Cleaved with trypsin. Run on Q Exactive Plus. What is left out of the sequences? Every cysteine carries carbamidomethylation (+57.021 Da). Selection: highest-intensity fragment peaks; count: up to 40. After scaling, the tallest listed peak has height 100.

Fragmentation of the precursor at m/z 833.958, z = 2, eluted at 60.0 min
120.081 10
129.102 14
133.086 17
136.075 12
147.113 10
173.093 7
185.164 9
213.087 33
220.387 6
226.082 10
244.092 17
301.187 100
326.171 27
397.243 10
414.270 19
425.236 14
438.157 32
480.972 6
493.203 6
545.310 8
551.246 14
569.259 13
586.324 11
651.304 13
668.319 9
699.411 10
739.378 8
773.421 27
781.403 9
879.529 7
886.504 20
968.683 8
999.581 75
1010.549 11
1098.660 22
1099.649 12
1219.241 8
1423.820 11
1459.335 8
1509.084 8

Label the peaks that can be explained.
147.113 is y1+, 301.187 is y3+, 414.270 is y4+, 545.310 is y5+, 773.421 is y7+, 886.504 is y8+, 999.581 is y9+, 1098.660 is y10+, 1423.820 is y13+, 244.092 is b2+, 569.259 is b5+, 668.319 is b6+, 781.403 is b7+, 129.102 is y1-H2O+, 397.243 is y4-NH3+, 226.082 is b2-H2O+, 438.157 is b4-H2O+, 551.246 is b5-H2O+, 213.087 is internal-PD, 326.171 is internal-PDL, 425.236 is internal-PDLV

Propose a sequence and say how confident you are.
ENPDLVLLDIMLPGK
Posterior probability: 99%
Competing matches: none found

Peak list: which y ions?
y1, y3, y4, y5, y7, y8, y9, y10 and y13.

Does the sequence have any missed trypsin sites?
Missed sites: 0.